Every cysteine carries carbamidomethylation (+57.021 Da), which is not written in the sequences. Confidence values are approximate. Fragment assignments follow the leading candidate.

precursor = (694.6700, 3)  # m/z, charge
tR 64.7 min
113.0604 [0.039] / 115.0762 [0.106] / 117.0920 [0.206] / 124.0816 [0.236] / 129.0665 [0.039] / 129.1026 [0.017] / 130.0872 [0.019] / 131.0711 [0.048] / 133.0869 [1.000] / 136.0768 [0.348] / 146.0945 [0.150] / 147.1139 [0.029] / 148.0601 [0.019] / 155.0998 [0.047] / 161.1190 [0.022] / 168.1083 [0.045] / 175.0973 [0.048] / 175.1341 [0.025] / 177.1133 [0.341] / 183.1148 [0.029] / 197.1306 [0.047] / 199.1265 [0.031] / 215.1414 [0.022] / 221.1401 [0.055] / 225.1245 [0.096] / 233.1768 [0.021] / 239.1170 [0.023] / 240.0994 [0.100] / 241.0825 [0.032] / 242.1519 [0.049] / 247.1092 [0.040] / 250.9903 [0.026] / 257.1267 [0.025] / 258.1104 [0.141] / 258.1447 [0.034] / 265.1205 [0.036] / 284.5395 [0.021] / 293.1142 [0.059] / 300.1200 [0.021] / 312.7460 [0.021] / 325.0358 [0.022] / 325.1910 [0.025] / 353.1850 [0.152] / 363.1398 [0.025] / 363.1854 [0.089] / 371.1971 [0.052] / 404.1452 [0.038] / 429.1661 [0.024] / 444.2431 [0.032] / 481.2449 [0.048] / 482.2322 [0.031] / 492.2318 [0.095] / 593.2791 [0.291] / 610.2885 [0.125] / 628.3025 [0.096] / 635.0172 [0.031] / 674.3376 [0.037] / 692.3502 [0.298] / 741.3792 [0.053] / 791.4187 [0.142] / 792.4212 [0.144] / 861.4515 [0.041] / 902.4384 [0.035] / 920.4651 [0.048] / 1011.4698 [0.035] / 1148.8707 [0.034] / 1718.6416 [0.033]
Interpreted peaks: 147.1139 -> y(1)+ | 363.1854 -> y(3)+ | 492.2318 -> y(4)+ | 593.2791 -> y(5)+ | 692.3502 -> y(6)+ | 791.4187 -> y(7)+ | 920.4651 -> y(8)+ | 371.1971 -> b(3)+ | 628.3025 -> b(5)+ | 741.3792 -> b(6)+ | 129.1026 -> y(1)-H2O+ | 130.0872 -> y(1)-NH3+ | 258.1447 -> y(2)-H2O+ | 674.3376 -> y(6)-H2O+ | 902.4384 -> y(8)-H2O+ | 225.1245 -> b(2)-H2O+ | 353.1850 -> b(3)-H2O+ | 481.2449 -> b(4)-H2O+ | 482.2322 -> b(4)-NH3+ | 610.2885 -> b(5)-H2O+ | 215.1414 -> a(2)+ | 136.0768 -> Imm-Y | 792.4212 -> y(7)+ isotope
Putative peptide: ELQQELQEYEVVTESEK isolated at M+1
Assignment confidence: favoured
Other possibilities: ELQQELQ[+0.9840]EYEVVTESEK [outside chance]
Species: Homo sapiens
Precursor neutral mass: 2080.988 Da (M+1 peak)

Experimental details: The sample material stems from Homo sapiens. The enzyme used for digestion was trypsin. Fragment ions were generated by HCD.